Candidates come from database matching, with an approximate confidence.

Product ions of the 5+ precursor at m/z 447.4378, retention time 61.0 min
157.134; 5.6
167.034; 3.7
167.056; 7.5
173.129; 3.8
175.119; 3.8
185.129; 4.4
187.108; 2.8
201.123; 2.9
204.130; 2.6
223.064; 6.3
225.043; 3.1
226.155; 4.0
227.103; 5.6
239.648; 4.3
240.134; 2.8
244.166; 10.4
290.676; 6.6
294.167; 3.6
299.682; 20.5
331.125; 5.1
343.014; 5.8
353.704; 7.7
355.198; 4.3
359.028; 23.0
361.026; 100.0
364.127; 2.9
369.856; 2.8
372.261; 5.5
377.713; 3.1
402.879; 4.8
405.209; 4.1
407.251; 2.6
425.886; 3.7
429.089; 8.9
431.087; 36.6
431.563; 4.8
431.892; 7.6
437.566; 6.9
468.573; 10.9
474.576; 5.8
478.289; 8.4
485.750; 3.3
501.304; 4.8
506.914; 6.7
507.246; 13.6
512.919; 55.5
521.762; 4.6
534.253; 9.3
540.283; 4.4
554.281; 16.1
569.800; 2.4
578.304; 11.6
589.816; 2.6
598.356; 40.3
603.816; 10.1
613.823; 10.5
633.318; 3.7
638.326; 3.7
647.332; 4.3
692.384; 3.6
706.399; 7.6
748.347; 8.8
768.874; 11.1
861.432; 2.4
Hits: {"GRKPSLDTDHVSQDVPEKPK": 0.99}
Monoisotopic mass: 2232.1499 Da
Bond coverage: 11 of 19
Observed mass: 2232.153 Da
Order not shown by the fragments: G1-D7, T8-D9, P19-K20
Assignments: 512.919: b14+++; 598.356: y5; 299.682: y5++; 554.281: b10++; 768.874: b14++; 244.166: y2; 603.816: b11++; 431.892: b12+++; 290.676: y5-H2O++; 474.576: b13+++; 372.261: y3; 331.125: int SQD; 402.879: b11+++; 501.304: y4; 355.198: int PEK; 647.332: b12++; 226.155: y2-H2O; 638.326: b12-H2O++; 485.750: b9++; 377.713: b7++; 369.856: b10+++

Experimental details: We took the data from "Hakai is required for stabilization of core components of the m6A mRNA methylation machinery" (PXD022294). The analysed material came from Drosophila melanogaster. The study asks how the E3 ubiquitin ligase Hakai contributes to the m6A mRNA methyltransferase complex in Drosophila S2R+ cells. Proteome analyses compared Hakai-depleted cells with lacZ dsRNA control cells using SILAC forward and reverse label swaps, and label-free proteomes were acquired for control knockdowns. Experimental condition: strain: S2R+; material: cells; genotype: control knockdown (lacZ dsRNA). The peptides result from digestion with trypsin. Tandem mass spectra were obtained on Q Exactive Plus by means of HCD fragmentation.